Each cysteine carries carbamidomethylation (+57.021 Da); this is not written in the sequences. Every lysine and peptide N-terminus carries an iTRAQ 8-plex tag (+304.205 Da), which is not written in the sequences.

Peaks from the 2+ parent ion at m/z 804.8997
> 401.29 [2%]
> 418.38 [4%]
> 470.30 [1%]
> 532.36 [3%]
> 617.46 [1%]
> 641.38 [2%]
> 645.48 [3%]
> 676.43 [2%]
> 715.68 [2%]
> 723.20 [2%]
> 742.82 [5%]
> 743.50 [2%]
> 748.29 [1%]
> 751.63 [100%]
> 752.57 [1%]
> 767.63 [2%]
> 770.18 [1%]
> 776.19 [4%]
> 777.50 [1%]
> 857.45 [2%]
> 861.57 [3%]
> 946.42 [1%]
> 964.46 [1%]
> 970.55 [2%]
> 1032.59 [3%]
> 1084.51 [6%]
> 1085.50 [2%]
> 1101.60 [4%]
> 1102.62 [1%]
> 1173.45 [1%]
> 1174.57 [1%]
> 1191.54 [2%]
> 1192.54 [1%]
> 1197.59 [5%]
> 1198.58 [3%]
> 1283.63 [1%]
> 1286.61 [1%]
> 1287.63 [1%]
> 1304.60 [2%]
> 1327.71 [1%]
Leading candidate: INISEGNCP[Oxidation]ER
Probability correct: 0.40
Measured neutral mass: 1607.785 Da
Peak identities:
418.38 b1
645.48 b3
861.57 b5
532.36 b2
1032.59 b7
1191.54 y10

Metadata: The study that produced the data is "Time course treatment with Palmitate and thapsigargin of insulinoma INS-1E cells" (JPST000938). Species sampled: Rattus rattus. Proteins were proteolysed with trypsin. MS2 spectra: CID, acquired on LTQ Orbitrap Velos. Fragment m/z values are accurate only to about 0.5.